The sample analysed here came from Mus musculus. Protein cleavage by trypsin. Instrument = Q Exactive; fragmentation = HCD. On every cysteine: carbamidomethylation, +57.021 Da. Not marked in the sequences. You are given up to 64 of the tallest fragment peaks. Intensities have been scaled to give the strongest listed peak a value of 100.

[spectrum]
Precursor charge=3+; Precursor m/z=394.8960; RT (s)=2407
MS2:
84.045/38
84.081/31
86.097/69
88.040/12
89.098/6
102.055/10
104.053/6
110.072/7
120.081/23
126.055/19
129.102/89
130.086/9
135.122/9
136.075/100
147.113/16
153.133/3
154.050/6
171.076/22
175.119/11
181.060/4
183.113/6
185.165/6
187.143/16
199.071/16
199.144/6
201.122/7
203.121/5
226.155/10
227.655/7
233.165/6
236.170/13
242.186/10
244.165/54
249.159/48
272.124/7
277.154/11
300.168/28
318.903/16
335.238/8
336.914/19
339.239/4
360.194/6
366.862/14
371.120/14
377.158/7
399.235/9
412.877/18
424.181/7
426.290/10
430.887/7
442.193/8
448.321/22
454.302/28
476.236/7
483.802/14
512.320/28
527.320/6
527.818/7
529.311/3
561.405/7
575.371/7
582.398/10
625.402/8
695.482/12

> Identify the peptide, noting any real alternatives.
1. ESDGVLKPLPK 0.99

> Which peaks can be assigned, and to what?
E-H2O immonium 84.045; K-NH3 immonium 84.081; L/I immonium 86.097; D immonium 88.040; a1 102.055; y1-H2O 129.102; y1-NH3 130.086; y1 147.113; b2-H2O 199.071; y2-H2O 226.155; y4++ 227.655; y2 244.165; internal-DGV 272.124; y3-H2O 339.239; b4-H2O 371.120; y8++ 426.290; y4 454.302; y9++ 483.802; y10++ 527.320; y10++ iso1 527.818; y5 582.398; y6 695.482

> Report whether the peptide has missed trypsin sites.
Zero.

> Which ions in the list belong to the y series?
y1, y2, y4, y5, y6, y8, y9 and y10.